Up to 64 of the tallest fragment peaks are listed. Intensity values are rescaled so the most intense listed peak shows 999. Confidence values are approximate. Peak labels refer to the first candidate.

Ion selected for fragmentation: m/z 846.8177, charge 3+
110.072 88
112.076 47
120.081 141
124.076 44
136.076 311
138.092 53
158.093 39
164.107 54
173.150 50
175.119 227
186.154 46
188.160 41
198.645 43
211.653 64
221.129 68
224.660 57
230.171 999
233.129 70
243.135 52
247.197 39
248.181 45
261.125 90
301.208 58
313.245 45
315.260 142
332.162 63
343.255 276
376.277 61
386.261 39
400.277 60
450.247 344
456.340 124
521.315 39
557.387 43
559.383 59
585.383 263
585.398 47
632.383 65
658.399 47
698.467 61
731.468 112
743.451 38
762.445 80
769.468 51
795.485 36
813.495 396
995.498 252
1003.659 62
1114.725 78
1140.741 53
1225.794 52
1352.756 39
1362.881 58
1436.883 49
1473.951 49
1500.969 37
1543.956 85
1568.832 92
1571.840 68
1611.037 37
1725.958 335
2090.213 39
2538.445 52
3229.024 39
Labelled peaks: 175.12 y1 +R; 450.25 y3 +FQ; 995.50 y8; 1352.76 y9 +K[TMT6plex]; 1725.96 y12 +PYL; 343.26 b1 +[TMT6plex]-L; 456.34 b2 +L; 585.38 b3 +E; 698.47 b4 +I; 813.50 b5 +D; 1543.96 b9; 158.09 y1-NH3; 795.49 b5-H2O; 315.26 a1; 557.39 a3; 2538.45 prec; 233.13 internal-PY-CO; 243.14 internal-LE; 261.13 internal-PY; 332.16 internal-PYA; 731.47 internal-PYLK[TMT6plex]; 120.08 F immonium; 136.08 Y immonium; 230.17 cleaved tag
Peptide: [TMT6plex]-LLEIDPYLK[TMT6plex]PYAVDFQR [0.99]
PTMs: a TMT 6/10/11-plex tag on the N-terminus and a TMT 6/10/11-plex tag on K9
Formula: C115[13C]8H190N24[15N]2O31
Precursor mass error: +0.5 ppm
Bond coverage: 9 of 16
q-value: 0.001
Protein: 1,4-alpha-glucan-branching enzyme (GBE1, Q04446)
Neutral mass: 2537.431 Da
Order not shown by the fragments: P6-L8, P10-D14, F15-Q16

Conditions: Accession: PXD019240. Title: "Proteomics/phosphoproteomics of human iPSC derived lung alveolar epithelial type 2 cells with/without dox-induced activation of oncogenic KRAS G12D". The sample comes from Homo sapiens. Recorded for this sample: strain: iPSC line with NKX2-1 GFP and SFTPC tdTomato reporters; material: iPSC-derived alveolar epithelial type 2 cells; genotype: doxycycline-inducible KRAS G12D in AAVS1; extract: whole proteome; tmt mix: doxycycline vs vehicle. enzyme=trypsin. Instrument = Q Exactive HF-X. Where isotope peaks gave a fragment's charge, it was converted to its singly charged m/z.